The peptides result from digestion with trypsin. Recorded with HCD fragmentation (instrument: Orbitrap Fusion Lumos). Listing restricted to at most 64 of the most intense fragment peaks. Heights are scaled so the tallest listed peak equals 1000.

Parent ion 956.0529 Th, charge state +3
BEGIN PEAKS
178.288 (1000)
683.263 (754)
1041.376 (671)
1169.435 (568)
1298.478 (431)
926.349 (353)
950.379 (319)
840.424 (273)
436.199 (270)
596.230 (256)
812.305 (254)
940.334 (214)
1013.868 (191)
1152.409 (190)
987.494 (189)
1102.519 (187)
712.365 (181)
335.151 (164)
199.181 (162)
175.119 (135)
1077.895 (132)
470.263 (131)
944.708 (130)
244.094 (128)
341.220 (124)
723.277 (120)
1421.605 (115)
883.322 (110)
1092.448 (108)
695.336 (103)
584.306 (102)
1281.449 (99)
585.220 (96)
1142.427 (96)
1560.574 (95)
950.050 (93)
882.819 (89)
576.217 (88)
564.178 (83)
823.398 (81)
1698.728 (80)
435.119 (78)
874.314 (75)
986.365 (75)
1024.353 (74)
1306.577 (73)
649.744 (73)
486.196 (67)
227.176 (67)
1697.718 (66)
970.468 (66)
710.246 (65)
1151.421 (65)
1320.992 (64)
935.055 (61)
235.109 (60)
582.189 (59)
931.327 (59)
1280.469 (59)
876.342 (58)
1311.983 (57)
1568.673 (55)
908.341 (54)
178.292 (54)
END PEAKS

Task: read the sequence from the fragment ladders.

Precursor record: m/z 956.0529 | charge 3+ | neutral mass 2865.137 Da.

y series | from C-terminus | start H2O + H+ (19.018):
y1 175.119: +156.101 = R
y2 335.151: +160.032 = C(+57.02)
y3 436.199: +101.048 = T
y4 596.230: +160.031 = C(+57.02)
y5 683.263: +87.033 = S
y6 812.305: +129.042 = E
y7 926.349: +114.044 = N
y8 1041.376: +115.027 = D
y9 1169.435: +128.059 = Q
y10 1298.478: +129.043 = E
y12 1560.574: +262.096 = a gap consistent with D + F, or M + M
MH+ minus the last y ion: 1305.57 = a gap (residues unknown)

b series read N-terminus first; origin at a proton (1.007):
b2 227.176: +226.169 = tentatively L/I + L/I
b3 341.220: +114.044 = N
b4 470.263: +129.043 = E
b5 584.306: +114.043 = N
b6 712.365: +128.059 = Q
b7 840.424: +128.059 = Q
b8 987.494: +147.070 = F
b9 1102.519: +115.025 = D
b11 1306.577: +204.058 = a gap consistent with G + M(+15.99)
b12 1421.605: +115.028 = D
b13 1568.673: +147.068 = F
b14 1697.718: +129.045 = E

Result: <gap 226.169>NENQQFD<gap 204.058>DFEQDNESC[Carbamidomethyl]TC[Carbamidomethyl]R, incomplete where a mass is shown.

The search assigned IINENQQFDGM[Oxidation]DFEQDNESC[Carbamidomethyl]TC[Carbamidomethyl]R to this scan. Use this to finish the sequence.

Gap 226.169 -> II (226.168)
Gap 204.058 -> GM[Oxidation] (204.057)
The whole peptide comes to 2865.128 Da, against 2865.137 measured.

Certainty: near certain
Assigned peaks:
* 683.263 = y5
* 1041.376 = y8
* 1169.435 = y9
* 1298.478 = y10
* 926.349 = y7
* 950.379 = p-NH3+++
* 840.424 = b7
* 436.199 = y3
* 596.230 = y4
* 812.305 = y6
* 940.334 = y15++
* 1013.868 = y16++
* 1152.409 = y9-NH3
* 987.494 = b8
* 1102.519 = b9
* 712.365 = b6
* 335.151 = y2
* 199.181 = a2
* 175.119 = y1
* 1077.895 = y17++
* 470.263 = b4
* 244.094 = internal NE
* 341.220 = b3
* 723.277 = y11++
* 1421.605 = b12
* 883.322 = y14++ M+1
* 695.336 = b6-NH3
* 584.306 = b5
* 1281.449 = y10-NH3
* 585.220 = y9++
* 1560.574 = y12
* 950.050 = p-H2O+++
* 882.819 = y14++
* 576.217 = y9-H2O++
* 823.398 = b7-NH3
* 1698.728 = b14 M+1
* 435.119 = internal DGM[Oxidation]D
* 874.314 = y14-NH3++
* 1024.353 = y8-NH3
* 1306.577 = b11
* 649.744 = y10++
* 486.196 = internal NENQ
* 227.176 = b2
* 1697.718 = b14
* 970.468 = b8-NH3
* 1151.421 = y9-H2O
* 931.327 = y15-H2O++
* 1280.469 = y10-H2O
* 1311.983 = y21-NH3++
* 1568.673 = b13
* 908.341 = y7-H2O